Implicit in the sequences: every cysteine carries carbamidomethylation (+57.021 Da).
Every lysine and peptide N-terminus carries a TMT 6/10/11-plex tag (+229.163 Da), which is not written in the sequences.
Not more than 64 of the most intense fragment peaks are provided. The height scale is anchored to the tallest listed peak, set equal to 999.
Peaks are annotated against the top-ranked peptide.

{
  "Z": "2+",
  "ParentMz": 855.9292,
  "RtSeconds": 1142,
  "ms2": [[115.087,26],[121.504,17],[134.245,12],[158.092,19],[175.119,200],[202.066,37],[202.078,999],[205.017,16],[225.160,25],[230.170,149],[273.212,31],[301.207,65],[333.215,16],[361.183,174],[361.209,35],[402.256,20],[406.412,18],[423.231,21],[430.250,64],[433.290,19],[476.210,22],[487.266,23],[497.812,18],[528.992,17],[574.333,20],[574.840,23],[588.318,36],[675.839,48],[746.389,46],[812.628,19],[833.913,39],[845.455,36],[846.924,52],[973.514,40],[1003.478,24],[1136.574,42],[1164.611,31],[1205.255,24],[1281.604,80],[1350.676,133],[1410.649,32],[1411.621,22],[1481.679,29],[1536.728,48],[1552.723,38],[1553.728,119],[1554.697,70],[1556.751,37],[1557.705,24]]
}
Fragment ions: y1 +R (175.119), y3 +AD (361.183), y4 +D (476.210), y12 (1281.604), y13 +E (1410.649), b1 +A (301.207), b2 +E (430.250), b3 +G (487.266), b4 +T (588.318), b6 +GT (746.389), b7 +V (845.455), b8 +Q (973.514), b9 +Y (1136.574), b11 +VD (1350.676), b13 +AD (1536.728), y1-NH3 (158.092), a1 (273.212), a2 (402.256), p-H2O^2 (846.924), cleaved tag (230.170)
Possible sequences: {"AEGTGTVQYVDADR": "secure"}
Modifications: only the fixed ones; Explained intensity: 42%; Bonds covered: 11 of 13; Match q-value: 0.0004; Protein match: DNA-directed RNA polymerase subunit beta (rpoB, A0A411DI75); Measured neutral mass: 1709.844 Da; Order not fixed by the main ion series: G5-T6, A12-D13

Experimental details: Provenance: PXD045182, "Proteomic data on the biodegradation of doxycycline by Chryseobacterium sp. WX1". Biological source: Chryseobacterium sp. P567. Cells lysed in 8 M urea/1% SDS with sonication, BCA quantified, reduced, alkylated, digested; peptides TMT-labelled, pooled, fractionated by high-pH C18 UPLC; fractions analysed on Orbitrap Exploris 480. Digested with trypsin. Mass spectrometer Orbitrap Exploris 480, fragmentation HCD.